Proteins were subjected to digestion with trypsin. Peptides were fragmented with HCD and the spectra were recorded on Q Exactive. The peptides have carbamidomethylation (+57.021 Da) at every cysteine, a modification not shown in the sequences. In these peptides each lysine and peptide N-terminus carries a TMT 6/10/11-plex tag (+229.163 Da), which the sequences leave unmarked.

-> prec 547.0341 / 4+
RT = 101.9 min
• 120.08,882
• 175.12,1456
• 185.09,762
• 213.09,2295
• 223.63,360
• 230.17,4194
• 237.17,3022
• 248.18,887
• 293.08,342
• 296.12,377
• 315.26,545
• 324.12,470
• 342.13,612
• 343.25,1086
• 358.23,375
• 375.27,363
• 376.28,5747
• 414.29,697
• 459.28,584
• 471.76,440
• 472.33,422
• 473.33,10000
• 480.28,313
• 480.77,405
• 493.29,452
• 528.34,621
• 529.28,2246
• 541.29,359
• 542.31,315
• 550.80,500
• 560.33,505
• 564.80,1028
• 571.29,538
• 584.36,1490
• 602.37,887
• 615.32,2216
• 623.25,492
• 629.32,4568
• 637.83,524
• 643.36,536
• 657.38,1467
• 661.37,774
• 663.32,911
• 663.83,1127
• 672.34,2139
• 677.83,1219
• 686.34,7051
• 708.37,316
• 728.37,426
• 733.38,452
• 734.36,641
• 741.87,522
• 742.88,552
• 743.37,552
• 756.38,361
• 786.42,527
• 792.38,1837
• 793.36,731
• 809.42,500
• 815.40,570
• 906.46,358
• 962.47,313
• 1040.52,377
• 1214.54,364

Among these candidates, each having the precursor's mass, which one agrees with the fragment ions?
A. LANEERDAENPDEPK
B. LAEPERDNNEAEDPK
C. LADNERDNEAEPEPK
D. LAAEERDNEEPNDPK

A, peptide LANEERDAENPDEPK. Number of matched b and y ions: 15 for A, 5 for B, 9 for C and 8 for D.

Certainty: very high
Fragment ions: 376.28 is y1, 473.33 is y2, 237.17 is y2²⁺, 602.37 is y3, 343.25 is b1, 414.29 is b2, 528.34 is b3, 657.38 is b4, 786.42 is b5, 471.76 is b6²⁺, 529.28 is b7²⁺, 564.80 is b8²⁺, 629.32 is b9²⁺, 686.34 is b10²⁺, 792.38 is b12²⁺, 584.36 is y3-H2O, 1040.52 is b7-NH3, 677.83 is b10-NH3²⁺, 315.26 is a1, 185.09 is int. PD-CO, 213.09 is int. PD, 324.12 is int. PDE-H2O, 342.13 is int. PDE, 230.17 is tag ion